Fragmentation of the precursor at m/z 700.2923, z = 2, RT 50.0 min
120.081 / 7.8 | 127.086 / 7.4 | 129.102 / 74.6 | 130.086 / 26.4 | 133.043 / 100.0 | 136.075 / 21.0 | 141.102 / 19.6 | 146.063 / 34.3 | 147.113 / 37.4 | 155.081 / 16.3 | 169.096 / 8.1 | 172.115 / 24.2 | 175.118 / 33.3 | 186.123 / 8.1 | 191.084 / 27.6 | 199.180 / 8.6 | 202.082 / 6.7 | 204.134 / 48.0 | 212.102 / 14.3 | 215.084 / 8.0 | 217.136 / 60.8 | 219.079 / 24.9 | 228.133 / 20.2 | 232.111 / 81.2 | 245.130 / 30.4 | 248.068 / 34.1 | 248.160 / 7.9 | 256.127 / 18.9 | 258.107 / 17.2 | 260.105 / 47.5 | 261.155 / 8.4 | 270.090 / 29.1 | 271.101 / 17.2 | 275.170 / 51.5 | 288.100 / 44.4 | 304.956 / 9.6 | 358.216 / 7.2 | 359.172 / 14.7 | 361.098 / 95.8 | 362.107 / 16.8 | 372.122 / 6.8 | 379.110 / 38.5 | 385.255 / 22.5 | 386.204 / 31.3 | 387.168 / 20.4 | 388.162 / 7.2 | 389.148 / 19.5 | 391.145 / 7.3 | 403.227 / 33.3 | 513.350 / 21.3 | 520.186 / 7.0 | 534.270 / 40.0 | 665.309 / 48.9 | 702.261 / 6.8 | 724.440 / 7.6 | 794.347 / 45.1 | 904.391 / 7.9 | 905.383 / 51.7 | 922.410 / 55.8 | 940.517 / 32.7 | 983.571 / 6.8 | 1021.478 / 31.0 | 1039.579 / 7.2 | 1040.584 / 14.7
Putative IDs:
* MSC(cam)VQEMMQAGK: confident, 99%
Modifications: carbamidomethylation on C3 | Molecular formula: C54H94N16O19S4 | Calculated monoisotopic mass: 1398.5764 Da | Error: -4.5 ppm | Observed mass: 1398.570 Da | Stretches of unproven order: M1-S2
Peak identities:
133.04	immonium C(cam)
361.10	b3-H2O
129.10	y1-H2O
922.41	y8
905.38	y8-NH3
275.17	y3
665.31	y6
204.13	y2
794.35	y7
534.27	y5
379.11	b3
147.11	y1
403.23	y4
386.20	y4-NH3
1021.48	y9
191.08	a2
130.09	y1-NH3
219.08	b2
389.15	QEM internal
186.12	y2-H2O
904.39	y8-H2O
391.15	MMQ internal
388.16	C(cam)VQ internal
520.19	QEMM internal

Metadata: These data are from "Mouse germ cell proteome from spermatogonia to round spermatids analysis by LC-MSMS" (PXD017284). organism=Mus musculus. Experimental condition: material: male germ cells; fraction: fraction 3. The peptides result from digestion with trypsin. Instrument: Q Exactive HF, HCD.